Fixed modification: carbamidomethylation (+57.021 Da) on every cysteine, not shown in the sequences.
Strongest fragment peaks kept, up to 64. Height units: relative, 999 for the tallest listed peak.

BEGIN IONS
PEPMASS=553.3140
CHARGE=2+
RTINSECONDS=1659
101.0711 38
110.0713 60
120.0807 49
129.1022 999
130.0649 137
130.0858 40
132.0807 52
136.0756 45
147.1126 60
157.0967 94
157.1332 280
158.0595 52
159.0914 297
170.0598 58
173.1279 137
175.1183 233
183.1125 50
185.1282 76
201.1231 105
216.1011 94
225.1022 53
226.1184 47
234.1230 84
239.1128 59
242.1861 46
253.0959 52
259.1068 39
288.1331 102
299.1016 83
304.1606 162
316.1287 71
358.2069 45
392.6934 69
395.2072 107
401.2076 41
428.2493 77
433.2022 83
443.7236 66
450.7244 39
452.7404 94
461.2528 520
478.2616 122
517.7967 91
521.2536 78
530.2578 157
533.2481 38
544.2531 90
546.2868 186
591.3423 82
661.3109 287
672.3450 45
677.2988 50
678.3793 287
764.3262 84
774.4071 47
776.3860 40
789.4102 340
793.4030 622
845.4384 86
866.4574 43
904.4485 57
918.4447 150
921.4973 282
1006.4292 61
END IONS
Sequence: ALKDSITTTR
Confidence in the match: near certain, 99%
Monoisotopic mass: 1104.6139 Da
Matched intensity: 34%
Protein match: HTH La-type RNA-binding domain-containing protein (AXG93_3932s1120, A0A176VHF9)
Protein positions: 1249-1258
Protein's organism: Marchantia polymorpha
Measured neutral mass: 1104.613 Da
Residues whose order the peaks leave open: none
Annotated peaks: 175.1183 -> y1 | 478.2616 -> y4 | 591.3423 -> y5 | 678.3793 -> y6 | 793.4030 -> y7 | 921.4973 -> y8 | 461.2528 -> y8^2 | 517.7967 -> y9^2 | 185.1282 -> b2 | 428.2493 -> b4 | 452.7404 -> y8-NH3^2 | 157.1332 -> a2

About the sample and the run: Biological source: Marchantia polymorpha. Conditions of this sample: run type: fraction series; material: thallus with rhizoids; pooled conditions: Tak-1, Tak-2, Mpfer-1, Mpmri-1; extract: strong cation exchange fractionation; fraction: SCX fraction 8. Digestion: trypsin. Data were collected with HCD fragmentation on Q Exactive Plus.